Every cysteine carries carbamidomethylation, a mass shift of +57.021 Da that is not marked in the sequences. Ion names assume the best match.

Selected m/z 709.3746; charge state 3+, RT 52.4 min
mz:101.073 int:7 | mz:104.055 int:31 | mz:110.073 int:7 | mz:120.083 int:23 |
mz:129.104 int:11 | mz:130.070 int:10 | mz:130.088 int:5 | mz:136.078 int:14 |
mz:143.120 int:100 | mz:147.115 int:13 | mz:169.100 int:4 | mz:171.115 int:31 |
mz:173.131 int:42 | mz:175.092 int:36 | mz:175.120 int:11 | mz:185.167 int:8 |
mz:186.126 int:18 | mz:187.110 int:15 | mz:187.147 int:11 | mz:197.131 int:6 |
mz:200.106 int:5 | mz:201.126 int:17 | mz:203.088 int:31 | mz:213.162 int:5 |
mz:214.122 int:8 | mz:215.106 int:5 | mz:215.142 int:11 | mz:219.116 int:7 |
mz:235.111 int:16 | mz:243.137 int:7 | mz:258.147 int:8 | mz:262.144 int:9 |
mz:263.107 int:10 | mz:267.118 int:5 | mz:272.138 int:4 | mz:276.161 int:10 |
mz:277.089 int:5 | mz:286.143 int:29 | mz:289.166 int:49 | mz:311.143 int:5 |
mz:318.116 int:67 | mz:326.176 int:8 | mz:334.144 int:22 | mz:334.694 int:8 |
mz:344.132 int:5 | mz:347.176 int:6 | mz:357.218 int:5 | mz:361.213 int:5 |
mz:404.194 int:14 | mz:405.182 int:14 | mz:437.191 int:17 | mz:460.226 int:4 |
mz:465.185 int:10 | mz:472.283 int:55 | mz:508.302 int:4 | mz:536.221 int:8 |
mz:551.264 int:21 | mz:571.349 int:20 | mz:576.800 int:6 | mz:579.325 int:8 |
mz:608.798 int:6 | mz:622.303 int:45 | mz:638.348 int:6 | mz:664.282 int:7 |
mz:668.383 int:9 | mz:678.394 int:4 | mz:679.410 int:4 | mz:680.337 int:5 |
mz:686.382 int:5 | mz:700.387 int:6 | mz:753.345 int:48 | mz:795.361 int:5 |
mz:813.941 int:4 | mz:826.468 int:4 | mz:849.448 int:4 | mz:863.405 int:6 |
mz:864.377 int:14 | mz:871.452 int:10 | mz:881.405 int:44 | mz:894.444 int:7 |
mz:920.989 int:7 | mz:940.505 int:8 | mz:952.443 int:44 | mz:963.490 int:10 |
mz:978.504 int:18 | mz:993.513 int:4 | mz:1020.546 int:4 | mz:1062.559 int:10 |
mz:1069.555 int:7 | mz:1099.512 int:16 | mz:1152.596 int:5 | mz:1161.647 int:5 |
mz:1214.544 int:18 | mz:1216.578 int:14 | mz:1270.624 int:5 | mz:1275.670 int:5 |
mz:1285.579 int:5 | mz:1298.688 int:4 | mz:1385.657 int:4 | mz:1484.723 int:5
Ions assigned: 147.12 is y1; 276.16 is y2; 472.28 is y4; 571.35 is y5; 686.38 is y6; 849.45 is y7; 963.49 is y8; 1062.56 is y9; 1298.69 is y11; 813.94 is y14^2+; 871.45 is y15^2+; 920.99 is y16^2+; 978.50 is y17^2+; 171.12 is b2; 286.14 is b3; 129.10 is y1-H2O; 130.09 is y1-NH3; 130.07 is y2-NH3^2+; 357.22 is y3-H2O; 143.12 is a2; 258.15 is a3; 326.18 is internal-PVE; 110.07 is Imm-H; 136.08 is Imm-Y
Likeliest peptide: GIDVDNITHVVNYDVPVEK
Confidence in the match: high, 99%
Other contenders: none in contention
Modifications: none
Calculated mass: 2125.0691 Da
Precursor mass error: +15.4 ppm
Share of listed intensity explained: 28%
Bond coverage: 13 of 18
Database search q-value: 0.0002
Neutral mass: 2125.102 Da
Residues whose order the peaks leave open: G1-I2, N6-T8, H9-V10, P16-V17
Apparently also in the isolation window: MADFAQMAFDNR, charge 2, m/z 708.82; its peaks: 175.12 is y1; 203.09 is b2; 289.17 is y2; 318.12 is b3; 404.19 is y3; 465.19 is b4; 536.22 is b5; 551.26 is y4; 622.30 is y5; 664.28 is b6; 753.35 is y6; 881.41 is y7; 952.44 is y8; 1099.51 is y9; 1214.54 is y10; 1285.58 is y11

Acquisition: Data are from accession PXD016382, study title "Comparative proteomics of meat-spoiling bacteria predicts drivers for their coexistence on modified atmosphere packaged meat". The sample was digested using trypsin. Fragmentation was carried out by HCD, with Q Exactive HF-X as the instrument.